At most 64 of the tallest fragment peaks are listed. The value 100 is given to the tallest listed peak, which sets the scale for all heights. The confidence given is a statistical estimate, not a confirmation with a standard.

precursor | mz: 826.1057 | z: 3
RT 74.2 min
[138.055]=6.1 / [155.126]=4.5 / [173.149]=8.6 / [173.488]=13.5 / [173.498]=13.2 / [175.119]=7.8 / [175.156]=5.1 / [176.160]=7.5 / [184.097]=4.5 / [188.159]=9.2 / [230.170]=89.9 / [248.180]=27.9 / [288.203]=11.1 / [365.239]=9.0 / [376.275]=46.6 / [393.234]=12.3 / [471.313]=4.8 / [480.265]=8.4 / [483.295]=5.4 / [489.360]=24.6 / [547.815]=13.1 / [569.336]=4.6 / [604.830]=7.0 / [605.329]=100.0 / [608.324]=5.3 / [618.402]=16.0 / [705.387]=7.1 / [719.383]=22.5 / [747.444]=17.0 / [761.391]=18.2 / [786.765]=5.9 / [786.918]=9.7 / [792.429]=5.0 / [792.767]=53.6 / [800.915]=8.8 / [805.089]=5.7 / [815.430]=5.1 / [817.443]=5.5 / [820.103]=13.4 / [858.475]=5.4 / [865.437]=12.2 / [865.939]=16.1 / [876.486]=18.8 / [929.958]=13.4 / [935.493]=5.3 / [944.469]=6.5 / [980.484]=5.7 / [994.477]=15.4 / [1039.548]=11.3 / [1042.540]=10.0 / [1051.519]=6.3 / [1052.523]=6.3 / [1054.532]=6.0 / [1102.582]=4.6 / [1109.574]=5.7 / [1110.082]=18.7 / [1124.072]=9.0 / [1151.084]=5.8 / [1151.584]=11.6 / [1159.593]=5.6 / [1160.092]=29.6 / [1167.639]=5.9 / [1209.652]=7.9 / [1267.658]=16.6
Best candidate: (tmt)-YSQK(tmt)EDK(succ)YEEEIK(tmt), probability 0.90
Formula: C102[13C]12H177N20[15N]3O37
Calculated monoisotopic mass: 2475.2989 Da
Explained intensity: 58%
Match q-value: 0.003
Precursor neutral mass: 2475.295 Da
Ions assigned: intact tag (230.170), a1+ (365.239), y1+ (376.275), b1+ (393.234), b2+ (480.265), b4++ (483.295), y2+ (489.360), b5++ (547.815), b6++ (605.329), b3+ (608.324), y3+ (618.402), b7++ (719.383), y4+ (747.444), b8++ (800.915), p-H2O+++ (820.103), y5-H2O+ (858.475), b9++ (865.437), b9++ iso1 (865.939), y5+ (876.486), b10++ (929.958), b11++ (994.477), y6+ (1039.548), y12++ (1042.540), b6+ (1209.652), y7+ (1267.658)

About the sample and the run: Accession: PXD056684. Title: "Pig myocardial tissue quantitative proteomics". Source organism: Sus scrofa domesticus. Recorded for this sample: strain: Large White; material: myocardial tissue. Digestion of the proteins employed trypsin. Spectra were recorded on Orbitrap Fusion using HCD fragmentation.